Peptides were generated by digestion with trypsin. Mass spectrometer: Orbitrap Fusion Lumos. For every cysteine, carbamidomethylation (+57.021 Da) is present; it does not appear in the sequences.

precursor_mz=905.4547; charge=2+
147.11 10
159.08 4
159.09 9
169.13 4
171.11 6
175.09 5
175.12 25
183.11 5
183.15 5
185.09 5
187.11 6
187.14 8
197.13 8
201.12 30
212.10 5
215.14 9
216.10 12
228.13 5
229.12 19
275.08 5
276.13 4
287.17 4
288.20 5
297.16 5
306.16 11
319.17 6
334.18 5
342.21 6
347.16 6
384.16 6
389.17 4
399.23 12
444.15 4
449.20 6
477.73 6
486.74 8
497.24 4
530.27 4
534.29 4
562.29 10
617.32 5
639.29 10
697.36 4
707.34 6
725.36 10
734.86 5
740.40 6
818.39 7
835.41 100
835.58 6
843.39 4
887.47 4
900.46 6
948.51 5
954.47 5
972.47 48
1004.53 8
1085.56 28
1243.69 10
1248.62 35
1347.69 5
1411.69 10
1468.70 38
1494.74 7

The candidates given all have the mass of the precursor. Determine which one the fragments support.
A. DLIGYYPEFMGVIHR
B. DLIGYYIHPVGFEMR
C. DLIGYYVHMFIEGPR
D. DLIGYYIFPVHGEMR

Candidate B: DLIGYYIHPVGFEMR.

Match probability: 0.99
Marked peaks:
835.41  y7
972.47  y8
1468.70  y12
1248.62  y10
201.12  a2
1085.56  y9
175.12  y1
229.12  b2
399.23  b4
306.16  y2
639.29  y5
562.29  b5
1411.69  y11
725.36  b6
486.74  y8 2+
197.13  PV internal
818.39  b14 2+
171.11  IG internal
342.21  b3
384.16  GYY internal
707.34  b6-H2O
477.73  y8-H2O 2+
734.86  y12 2+
954.47  y8-H2O
334.18  IGY internal
169.13  PV-CO internal
697.36  a6
497.24  IGYY internal
534.29  a5